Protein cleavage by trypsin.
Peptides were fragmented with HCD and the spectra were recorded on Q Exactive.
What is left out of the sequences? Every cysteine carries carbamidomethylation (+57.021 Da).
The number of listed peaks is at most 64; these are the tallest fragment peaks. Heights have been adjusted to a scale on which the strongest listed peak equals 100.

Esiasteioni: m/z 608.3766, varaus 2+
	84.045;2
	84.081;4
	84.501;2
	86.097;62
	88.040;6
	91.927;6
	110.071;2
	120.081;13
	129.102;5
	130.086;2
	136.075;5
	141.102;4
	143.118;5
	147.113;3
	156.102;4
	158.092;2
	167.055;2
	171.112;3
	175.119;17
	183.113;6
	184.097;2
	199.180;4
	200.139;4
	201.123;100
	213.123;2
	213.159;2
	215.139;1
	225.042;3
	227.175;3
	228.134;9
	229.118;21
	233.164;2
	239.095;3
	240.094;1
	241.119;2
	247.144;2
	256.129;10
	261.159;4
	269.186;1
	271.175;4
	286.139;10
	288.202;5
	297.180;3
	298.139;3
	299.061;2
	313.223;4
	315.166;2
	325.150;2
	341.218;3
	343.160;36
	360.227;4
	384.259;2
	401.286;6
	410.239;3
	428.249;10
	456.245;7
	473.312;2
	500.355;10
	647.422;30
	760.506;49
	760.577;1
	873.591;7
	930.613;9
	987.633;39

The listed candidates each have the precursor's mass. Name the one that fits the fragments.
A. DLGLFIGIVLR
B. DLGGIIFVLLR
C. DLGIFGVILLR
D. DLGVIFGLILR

The answer is B. In terms of matched b and y ions, the counts are 7 for A, 13 for B, 7 for C and 7 for D.

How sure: 0.99
Fragment matches:
y1	175.119
y2	288.202
y3	401.286
y4	500.355
y5	647.422
y6	760.506
y7	873.591
y8	930.613
y9	987.633
b2	229.118
b3	286.139
b4	343.160
b5	456.245
y1-NH3	158.092
y2-NH3	271.175
y3-NH3	384.259
b4-H2O	325.150
a1	88.040
a2	201.123
a4	315.166
a5	428.249
int LG-CO	143.118
int LG	171.112
int II-CO	199.180
int VL	213.159
int II	227.175
int LGG	228.134
int IF-CO	233.164
int FV	247.144
int IF	261.159
int LGGI	341.218
int IFV	360.227
int IIFV	473.312
immonium L/I	86.097
immonium F	120.081